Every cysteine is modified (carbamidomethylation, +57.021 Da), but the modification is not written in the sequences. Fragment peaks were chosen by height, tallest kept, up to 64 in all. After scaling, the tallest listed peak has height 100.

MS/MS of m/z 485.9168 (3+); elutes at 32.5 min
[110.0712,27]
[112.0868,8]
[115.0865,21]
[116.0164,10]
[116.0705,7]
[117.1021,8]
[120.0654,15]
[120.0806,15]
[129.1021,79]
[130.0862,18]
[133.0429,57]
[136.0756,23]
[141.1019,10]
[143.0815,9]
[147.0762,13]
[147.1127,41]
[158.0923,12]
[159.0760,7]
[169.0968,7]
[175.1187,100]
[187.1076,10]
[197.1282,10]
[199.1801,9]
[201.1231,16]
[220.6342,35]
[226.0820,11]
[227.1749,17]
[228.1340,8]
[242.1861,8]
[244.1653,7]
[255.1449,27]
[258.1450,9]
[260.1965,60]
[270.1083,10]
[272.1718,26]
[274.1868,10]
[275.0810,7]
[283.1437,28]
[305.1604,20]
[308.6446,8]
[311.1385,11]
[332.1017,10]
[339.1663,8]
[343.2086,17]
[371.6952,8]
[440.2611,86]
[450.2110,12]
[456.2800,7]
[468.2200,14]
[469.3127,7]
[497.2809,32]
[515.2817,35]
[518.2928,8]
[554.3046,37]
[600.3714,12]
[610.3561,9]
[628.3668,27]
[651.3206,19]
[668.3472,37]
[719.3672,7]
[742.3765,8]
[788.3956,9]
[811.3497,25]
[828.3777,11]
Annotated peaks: 112.0868 is imm R-NH3, 133.0429 is imm C(cam), 141.1019 is internal PA-CO, 158.0923 is y1-NH3+, 159.0760 is internal GT, 169.0968 is internal PA, 175.1187 is y1+, 220.6342 is y4++, 255.1449 is y2-NH3+, 258.1450 is b5++, 272.1718 is y2+, 275.0810 is internal CN, 332.1017 is internal CNG, 343.2086 is y3+, 440.2611 is y4+, 497.2809 is y5+, 515.2817 is b5+, 554.3046 is y6+, 600.3714 is a6+, 610.3561 is b6-H2O+, 628.3668 is b6+, 651.3206 is y7-NH3+, 668.3472 is y7+, 788.3956 is b7+, 811.3497 is y8-NH3+, 828.3777 is y8+
First choice: KVGTEICNGGPAPR
Confidence: 99%
Modifications: only the fixed ones | Molecular formula: C60H102N20O20S | Calculated mass: 1454.7300 Da | Explained intensity: 52% | Cleavages seen: 9 of 13 | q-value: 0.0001 | Residues the ladder does not order: K1-E5

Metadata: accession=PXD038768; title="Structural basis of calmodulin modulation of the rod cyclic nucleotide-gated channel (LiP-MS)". Species: Bos taurus. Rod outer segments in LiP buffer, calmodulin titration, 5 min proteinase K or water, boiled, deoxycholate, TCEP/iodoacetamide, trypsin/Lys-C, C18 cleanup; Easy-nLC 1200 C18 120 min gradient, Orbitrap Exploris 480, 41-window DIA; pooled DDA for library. Sample details: material: rod outer segment membranes. Proteolysis was carried out with trypsin. Fragmentation: HCD; instrument: Orbitrap Exploris 480.